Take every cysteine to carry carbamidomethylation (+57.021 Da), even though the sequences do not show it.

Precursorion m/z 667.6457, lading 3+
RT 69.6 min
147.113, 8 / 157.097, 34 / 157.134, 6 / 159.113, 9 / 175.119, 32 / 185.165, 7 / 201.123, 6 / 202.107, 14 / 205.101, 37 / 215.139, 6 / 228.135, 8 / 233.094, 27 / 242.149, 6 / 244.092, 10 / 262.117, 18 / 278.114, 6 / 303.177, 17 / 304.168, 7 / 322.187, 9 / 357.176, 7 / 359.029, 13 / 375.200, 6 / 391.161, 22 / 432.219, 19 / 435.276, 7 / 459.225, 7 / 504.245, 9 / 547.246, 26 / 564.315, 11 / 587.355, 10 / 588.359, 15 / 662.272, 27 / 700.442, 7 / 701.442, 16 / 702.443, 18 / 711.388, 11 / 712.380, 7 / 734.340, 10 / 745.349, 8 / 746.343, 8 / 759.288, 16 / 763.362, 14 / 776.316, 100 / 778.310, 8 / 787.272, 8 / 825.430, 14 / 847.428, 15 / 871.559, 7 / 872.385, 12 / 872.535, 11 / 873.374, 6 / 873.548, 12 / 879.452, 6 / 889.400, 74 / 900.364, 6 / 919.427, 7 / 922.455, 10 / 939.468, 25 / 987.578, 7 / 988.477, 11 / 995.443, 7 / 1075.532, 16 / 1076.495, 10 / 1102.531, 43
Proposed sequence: FNEISTAYSVLNDDEQR
Reliability: very strong, 99%
Elemental formula: C85H129N23O33; Precursor error: +1.5 ppm; Cleavages seen: 12 of 16
Fragment matches: y(1) 175.12; y(2) 303.18; y(3) 432.22; y(4) 547.25; y(5) 662.27; y(6) 776.32; y(7) 889.40; y(8) 988.48; b(2) 262.12; b(3) 391.16; b(4) 504.25; b(7) 763.36; y(6)-NH3 759.29; b(7)-H2O 745.35; b(9)-H2O 995.44; internal-IS 201.12; internal-LN 228.14; internal-NE 244.09; internal-NEI 357.18
Looks chimeric with: TMYNNFEIFR, 2+, precursor 667.81. Ions: b(2) 233.09; y(2) 322.19; y(4) 564.32; y(6) 825.43; y(7) 939.47; y(8) 1102.53

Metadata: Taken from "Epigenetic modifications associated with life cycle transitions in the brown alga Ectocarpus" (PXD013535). Origin (species): Ectocarpus siliculosus. The sample: strain: Ec32; material: histones from isolated nuclei; extract: acid-extracted histones, SDS-PAGE gel band, protease digest. Peptides were produced with trypsin as the protease. Acquisition details: instrument Q Exactive HF-X, fragmentation HCD.